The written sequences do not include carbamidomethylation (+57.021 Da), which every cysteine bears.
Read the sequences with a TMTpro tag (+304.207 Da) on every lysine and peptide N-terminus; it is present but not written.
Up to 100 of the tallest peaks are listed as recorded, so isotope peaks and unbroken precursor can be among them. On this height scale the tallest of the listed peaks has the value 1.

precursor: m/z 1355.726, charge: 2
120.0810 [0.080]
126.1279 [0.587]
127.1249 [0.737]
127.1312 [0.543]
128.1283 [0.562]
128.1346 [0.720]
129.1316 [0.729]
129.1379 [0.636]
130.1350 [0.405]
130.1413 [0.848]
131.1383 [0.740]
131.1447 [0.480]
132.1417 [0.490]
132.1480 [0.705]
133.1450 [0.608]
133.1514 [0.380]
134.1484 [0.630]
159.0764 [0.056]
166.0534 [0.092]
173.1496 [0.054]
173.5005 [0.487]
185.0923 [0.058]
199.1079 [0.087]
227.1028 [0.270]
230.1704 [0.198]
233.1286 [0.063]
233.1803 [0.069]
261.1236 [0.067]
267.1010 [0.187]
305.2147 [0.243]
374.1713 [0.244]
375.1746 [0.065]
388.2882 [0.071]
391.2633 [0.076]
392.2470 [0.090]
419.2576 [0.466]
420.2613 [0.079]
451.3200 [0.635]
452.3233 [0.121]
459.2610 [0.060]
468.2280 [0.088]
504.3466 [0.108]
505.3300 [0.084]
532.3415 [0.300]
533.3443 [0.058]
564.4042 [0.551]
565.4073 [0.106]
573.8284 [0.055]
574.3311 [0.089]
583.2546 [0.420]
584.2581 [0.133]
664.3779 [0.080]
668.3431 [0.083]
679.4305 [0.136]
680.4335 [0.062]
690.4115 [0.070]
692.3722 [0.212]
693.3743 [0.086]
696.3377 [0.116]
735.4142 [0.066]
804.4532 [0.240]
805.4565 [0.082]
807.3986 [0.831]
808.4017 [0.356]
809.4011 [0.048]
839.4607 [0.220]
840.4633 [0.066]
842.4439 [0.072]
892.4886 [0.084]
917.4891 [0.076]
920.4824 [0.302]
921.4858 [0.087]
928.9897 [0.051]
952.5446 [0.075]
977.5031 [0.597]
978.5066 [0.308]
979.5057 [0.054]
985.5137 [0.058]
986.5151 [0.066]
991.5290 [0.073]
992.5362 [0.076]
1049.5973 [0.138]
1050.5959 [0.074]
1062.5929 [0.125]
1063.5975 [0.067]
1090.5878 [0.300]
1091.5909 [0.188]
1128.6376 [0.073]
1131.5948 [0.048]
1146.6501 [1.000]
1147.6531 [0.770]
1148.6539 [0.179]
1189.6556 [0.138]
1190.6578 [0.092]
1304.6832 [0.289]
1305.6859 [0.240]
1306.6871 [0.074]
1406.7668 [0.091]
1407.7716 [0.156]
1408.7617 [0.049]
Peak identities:
451.3200,y1
564.4042,y2
679.4305,y3
839.4607,y4
952.5446,y5
1049.5973,y6
1146.6501,y7
1406.7668,y9
419.2576,b1
532.3415,b2
692.3722,b3
807.3986,b4
920.4824,b5
977.5031,b6
1090.5878,b7
1189.6556,b8
1304.6832,b9
1128.6376,y7-18
391.2633,a1
504.3466,a2
664.3779,a3
892.4886,a5
1062.5929,a7
233.1286,internal PY-28
261.1236,internal PY
468.2280,internal PPLC
583.2546,internal PPLCD
696.3377,internal PPLCDI
305.2147,tag ion
126.1279,reporter ion
127.1249,reporter ion
127.1312,reporter ion
128.1283,reporter ion
128.1346,reporter ion
129.1316,reporter ion
129.1379,reporter ion
130.1350,reporter ion
130.1413,reporter ion
131.1383,reporter ion
131.1447,reporter ion
132.1417,reporter ion
132.1480,reporter ion
133.1450,reporter ion
133.1514,reporter ion
134.1484,reporter ion
420.2613,b1 iso1
452.3233,y1 iso1
533.3443,b2 iso1
565.4073,y2 iso1
584.2581,internal PPLCD iso1
680.4335,y3 iso1
693.3743,b3 iso1
808.4017,b4 iso1
809.4011,b4 iso2
840.4633,y4 iso1
921.4858,b5 iso1
978.5066,b6 iso1
979.5057,b6 iso2
1050.5959,y6 iso1
1063.5975,a7 iso1
1091.5909,b7 iso1
1147.6531,y7 iso1
1148.6539,y7 iso2
1190.6578,b8 iso1
1305.6859,b9 iso1
1306.6871,b9 iso2
1407.7716,y9 iso1
Likeliest peptide: NLCDLGIVDPYPPLCDIK
How sure: confident, 99%
Formula: C109[13C]14H198N24[15N]4O35S2 | Explained intensity: 86% | Bonds covered: 16 of 17 | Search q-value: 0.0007

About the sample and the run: Species: Rattus norvegicus. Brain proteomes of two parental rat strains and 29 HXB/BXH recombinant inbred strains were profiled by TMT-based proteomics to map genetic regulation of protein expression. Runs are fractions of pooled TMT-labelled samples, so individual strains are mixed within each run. Conditions of this sample: material: whole brain. Proteins were cut into peptides with trypsin. Data were collected with HCD fragmentation on Orbitrap Fusion.